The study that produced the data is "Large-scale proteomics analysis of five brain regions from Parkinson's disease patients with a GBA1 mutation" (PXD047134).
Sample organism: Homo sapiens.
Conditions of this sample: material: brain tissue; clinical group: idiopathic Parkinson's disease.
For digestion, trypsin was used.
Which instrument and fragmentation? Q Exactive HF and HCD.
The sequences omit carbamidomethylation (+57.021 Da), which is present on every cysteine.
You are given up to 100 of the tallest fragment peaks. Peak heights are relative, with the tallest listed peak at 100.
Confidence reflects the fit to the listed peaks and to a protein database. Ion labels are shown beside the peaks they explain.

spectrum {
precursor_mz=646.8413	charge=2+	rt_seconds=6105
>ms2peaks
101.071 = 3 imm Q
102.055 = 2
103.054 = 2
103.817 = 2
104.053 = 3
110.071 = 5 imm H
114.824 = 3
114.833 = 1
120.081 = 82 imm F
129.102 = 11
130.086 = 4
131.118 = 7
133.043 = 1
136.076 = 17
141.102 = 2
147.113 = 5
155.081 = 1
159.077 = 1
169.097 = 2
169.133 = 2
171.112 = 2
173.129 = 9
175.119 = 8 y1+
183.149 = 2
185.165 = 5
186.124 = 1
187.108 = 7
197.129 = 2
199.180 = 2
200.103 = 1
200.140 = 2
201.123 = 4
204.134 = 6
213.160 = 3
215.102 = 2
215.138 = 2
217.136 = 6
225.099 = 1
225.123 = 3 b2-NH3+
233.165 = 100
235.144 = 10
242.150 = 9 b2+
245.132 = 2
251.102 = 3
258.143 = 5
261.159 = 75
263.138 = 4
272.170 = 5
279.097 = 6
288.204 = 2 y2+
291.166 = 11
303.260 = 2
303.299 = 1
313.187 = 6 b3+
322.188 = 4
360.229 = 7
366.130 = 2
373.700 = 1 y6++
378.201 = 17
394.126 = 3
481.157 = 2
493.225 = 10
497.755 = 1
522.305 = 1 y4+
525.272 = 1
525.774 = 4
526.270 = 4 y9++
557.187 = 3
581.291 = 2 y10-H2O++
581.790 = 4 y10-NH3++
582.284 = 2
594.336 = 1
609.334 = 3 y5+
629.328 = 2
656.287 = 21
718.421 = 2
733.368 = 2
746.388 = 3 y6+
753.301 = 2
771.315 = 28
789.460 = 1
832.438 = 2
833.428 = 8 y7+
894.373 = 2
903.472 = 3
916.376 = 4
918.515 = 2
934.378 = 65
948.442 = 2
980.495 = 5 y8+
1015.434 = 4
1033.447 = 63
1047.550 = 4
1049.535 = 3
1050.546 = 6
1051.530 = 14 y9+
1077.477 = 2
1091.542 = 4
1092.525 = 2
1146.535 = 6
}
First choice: LQAFSHSFSIR
ID confidence: 0.99
Next best: none close
PTMs: none; Formula: C59H89N17O16; Mass error: +0.6 ppm; Bonds covered: 8 of 10; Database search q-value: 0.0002; Protein: Isoform 4 of Tumor protein D52 (TPD52, P55327-4); Protein positions: 130-140; Measured neutral mass: 1291.668 Da; Stretches of unproven order: L1-Q2, F8-S9
Probable second peptide in the scan: FLVYDYDSSGK, 2+, precursor 647.30. Ions: y1+ 147.113, y2+ 204.134, b2+ 261.159, y3+ 291.166, b3+ 360.229, y4+ 378.201, y5+ 493.225, y6+ 656.287, y7+ 771.315, y8+ 934.378, y9+ 1033.447, y10+ 1146.535